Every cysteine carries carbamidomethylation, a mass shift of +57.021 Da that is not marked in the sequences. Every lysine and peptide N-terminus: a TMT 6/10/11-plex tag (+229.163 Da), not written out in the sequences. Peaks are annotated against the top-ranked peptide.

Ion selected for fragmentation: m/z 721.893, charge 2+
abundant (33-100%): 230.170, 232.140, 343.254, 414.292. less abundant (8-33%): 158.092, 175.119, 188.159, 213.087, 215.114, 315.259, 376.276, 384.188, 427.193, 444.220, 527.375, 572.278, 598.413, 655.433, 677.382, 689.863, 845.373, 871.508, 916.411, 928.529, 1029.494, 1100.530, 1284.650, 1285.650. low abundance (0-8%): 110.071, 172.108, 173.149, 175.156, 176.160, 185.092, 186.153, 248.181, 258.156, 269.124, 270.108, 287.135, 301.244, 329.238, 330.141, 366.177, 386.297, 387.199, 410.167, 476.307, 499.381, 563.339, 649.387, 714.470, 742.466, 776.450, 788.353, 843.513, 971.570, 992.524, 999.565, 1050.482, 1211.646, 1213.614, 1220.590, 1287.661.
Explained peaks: {"175.119": "y1 +R", "232.140": "y2 +G", "444.220": "y4 +PD", "572.278": "y6 +GA", "788.353": "y8 +SE", "845.373": "y9 +G", "916.411": "y10 +A", "1029.494": "y11 +L", "1100.530": "y12 +A", "343.254": "b1 +L", "414.292": "b2 +A", "527.375": "b3 +L", "598.413": "b4 +A", "655.433": "b5 +G", "742.466": "b6 +S", "871.508": "b7 +E", "928.529": "b8 +G", "999.565": "b9 +A", "1211.646": "b11 +PD", "158.092": "y1-NH3", "215.114": "y2-NH3", "330.141": "y3-NH3", "427.193": "y4-NH3", "315.259": "a1", "386.297": "a2", "499.381": "a3", "714.470": "a6", "843.513": "a7", "971.570": "a9", "185.092": "int. PD-CO", "213.087": "int. PD", "270.108": "int. PDG", "230.170": "intact tag"}
Peptide matches:
#1 LALAGSEGAPDGR (prob. 99%)
PTMs: only the fixed ones
Chemical formula: C58[13C]4H104N17[15N]O21
Cleavages seen: 11 of 12
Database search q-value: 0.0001

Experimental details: The sample analysed here came from Sus scrofa domesticus. The sample: material: lung tissue; tmt mix: control and hydrogen sulfide inhalation lung samples; fraction: fraction 4. Digestion protease: trypsin. Which instrument and fragmentation? Orbitrap Fusion Lumos and HCD.